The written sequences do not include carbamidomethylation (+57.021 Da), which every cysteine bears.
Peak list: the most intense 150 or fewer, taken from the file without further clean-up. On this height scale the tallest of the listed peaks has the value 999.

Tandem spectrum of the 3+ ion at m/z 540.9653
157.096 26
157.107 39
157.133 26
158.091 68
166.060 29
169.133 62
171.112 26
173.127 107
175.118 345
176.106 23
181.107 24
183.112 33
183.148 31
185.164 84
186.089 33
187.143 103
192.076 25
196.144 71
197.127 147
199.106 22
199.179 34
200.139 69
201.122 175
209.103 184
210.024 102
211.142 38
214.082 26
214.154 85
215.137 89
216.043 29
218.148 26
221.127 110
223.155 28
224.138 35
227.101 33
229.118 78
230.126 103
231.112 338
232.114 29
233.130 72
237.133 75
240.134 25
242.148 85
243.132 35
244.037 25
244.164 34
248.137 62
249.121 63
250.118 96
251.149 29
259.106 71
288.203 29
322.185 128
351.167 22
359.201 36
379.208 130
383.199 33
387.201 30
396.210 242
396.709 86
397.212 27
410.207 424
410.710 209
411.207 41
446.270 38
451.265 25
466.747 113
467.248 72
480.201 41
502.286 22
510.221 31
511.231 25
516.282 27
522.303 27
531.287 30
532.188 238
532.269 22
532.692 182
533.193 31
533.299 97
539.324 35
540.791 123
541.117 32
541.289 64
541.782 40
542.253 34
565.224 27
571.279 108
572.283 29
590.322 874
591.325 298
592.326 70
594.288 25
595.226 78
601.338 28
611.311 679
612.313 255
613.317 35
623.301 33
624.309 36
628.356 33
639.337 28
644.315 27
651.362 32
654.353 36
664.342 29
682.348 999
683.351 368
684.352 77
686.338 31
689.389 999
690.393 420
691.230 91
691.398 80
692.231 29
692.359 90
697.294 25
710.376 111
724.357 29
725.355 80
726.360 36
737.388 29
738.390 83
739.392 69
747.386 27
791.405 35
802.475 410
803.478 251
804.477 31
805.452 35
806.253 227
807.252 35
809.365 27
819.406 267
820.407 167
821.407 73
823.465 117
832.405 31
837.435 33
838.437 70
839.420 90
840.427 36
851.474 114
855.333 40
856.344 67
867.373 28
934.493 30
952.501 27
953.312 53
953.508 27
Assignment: RPELDAHLVGSSIAR, very strong
Mods: none
Elemental formula: C69H117N23O22
Explained intensity: 59%
Backbone bonds with an ion: 9 of 14
Neutral mass: 1619.874 Da
Residues whose order the peaks leave open: R1-E3, L4-D5, S12-A14
Fragment assignments:
175.118,y1
446.270,y4
533.299,y5
590.322,y6
689.389,y7
802.475,y8
383.199,b3
611.311,b5
682.348,b6
819.406,b7
410.207,b7^2
466.747,b8^2
516.282,b9^2
157.107,y1-H2O
158.091,y1-NH3
237.133,b2-NH3
240.134,b4-NH3^2
594.288,b5-NH3
664.342,b6-H2O
654.353,a6
157.096,int VG
173.127,int SI-CO
181.107,int AH-CO
183.112,int SI-H2O
199.106,int PE-CO
201.122,int SI
209.103,int AH
215.137,int EL-CO
223.155,int HL-CO
227.101,int PE
229.118,int LD
243.132,int EL
251.149,int HL
322.185,int AHL
410.710,b7^2+i
467.248,b8^2+i
591.325,y6+i
592.326,y6+2i
612.313,b5+i
613.317,b5+2i
683.351,b6+i
684.352,b6+2i
690.393,y7+i
691.398,y7+2i
803.478,y8+i
804.477,y8+2i
820.407,b7+i
821.407,b7+2i

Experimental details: Protease: trypsin. Instrument = Q Exactive.